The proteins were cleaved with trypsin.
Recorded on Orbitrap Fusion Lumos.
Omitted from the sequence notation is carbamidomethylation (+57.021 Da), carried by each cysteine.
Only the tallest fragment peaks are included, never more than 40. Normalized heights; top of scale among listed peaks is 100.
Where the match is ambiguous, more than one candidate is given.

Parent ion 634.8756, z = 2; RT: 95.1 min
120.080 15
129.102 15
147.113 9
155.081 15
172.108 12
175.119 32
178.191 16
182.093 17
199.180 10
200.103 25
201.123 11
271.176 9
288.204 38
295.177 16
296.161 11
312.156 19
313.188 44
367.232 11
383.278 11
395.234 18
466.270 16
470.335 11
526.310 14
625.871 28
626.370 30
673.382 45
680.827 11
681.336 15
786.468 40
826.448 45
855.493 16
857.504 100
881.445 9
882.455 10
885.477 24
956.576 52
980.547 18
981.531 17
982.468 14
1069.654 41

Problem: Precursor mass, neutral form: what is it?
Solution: 1267.737 Da, calculated as (m/z − 1.00728) × 2.

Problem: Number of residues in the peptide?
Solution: Residue count: 11.

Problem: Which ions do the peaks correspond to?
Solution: 175.119 -> y1 | 288.204 -> y2 | 526.310 -> y4 | 673.382 -> y5 | 786.468 -> y6 | 857.504 -> y7 | 956.576 -> y8 | 1069.654 -> y9 | 200.103 -> b2 | 313.188 -> b3 | 271.176 -> y2-NH3 | 182.093 -> b2-H2O | 295.177 -> b3-H2O | 296.161 -> b3-NH3 | 395.234 -> b4-NH3 | 466.270 -> b5-NH3 | 172.108 -> a2 | 625.871 -> precursor-H2O²⁺ | 626.370 -> precursor-NH3²⁺ | 120.080 -> imm(F)

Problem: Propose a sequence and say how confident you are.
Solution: {"QALVAIFTHLR": "firm"}